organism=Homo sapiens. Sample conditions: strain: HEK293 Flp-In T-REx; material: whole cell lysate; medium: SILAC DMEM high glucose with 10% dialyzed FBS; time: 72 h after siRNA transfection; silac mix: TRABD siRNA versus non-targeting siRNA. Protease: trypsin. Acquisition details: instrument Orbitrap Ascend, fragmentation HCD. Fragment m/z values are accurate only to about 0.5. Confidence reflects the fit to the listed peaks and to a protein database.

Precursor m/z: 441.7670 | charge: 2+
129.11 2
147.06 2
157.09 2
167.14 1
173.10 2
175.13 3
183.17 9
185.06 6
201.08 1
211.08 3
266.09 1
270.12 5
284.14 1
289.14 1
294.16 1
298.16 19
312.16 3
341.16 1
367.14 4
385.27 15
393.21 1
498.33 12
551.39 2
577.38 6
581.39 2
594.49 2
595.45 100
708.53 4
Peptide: SSIPITVR[+10.0083] (99%)
Molecular formula: C32[13C]6H69N7[15N]4O12 | Theoretical neutral mass: 881.5210 Da | Intensity explained: 83% | Source protein: DNA replication licensing factor MCM5 (MCM5, P33992) | Protein's organism: Homo sapiens | Measured neutral mass: 881.519 Da
Ions assigned:
147.06,a2
157.09,b2-H2O
175.13,b2
185.06,y1
270.12,b3-H2O
298.16,y5++
385.27,y3 or b4
498.33,y4 or b5
577.38,y5-H2O
581.39,b6-H2O
595.45,y5
708.53,y6